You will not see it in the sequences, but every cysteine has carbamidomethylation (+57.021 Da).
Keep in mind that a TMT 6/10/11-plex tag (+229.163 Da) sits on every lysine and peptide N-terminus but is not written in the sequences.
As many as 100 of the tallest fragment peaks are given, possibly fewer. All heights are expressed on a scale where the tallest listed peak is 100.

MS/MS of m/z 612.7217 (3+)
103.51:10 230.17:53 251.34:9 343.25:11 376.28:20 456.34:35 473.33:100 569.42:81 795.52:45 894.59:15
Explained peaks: 376.28 y1, 473.33 y2, 343.25 b1, 456.34 b2, 569.42 b3, 795.52 b5, 894.59 b6, 230.17 whole tag
Match: ILIPEVLGAEVPK
Confidence: very high
Other possibilities: none in contention
PTMs: only the fixed ones; Molecular formula: C81[13C]8H152N16[15N]2O22; Error: -5.7 ppm; Intensity explained: 95%; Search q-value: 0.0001; Source protein: glutathione transferase (gstt1b, Q6PH41); Protein positions: 118-130; Species: Danio rerio; Order not fixed by the main ion series: P4-E5, L7-V11

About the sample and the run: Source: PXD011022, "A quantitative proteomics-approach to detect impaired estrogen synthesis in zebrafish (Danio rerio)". The sample was sourced from Danio rerio. The sample: material: testis; time: 21 days exposure. Digestion enzyme: trypsin. These spectra were measured on Q Exactive.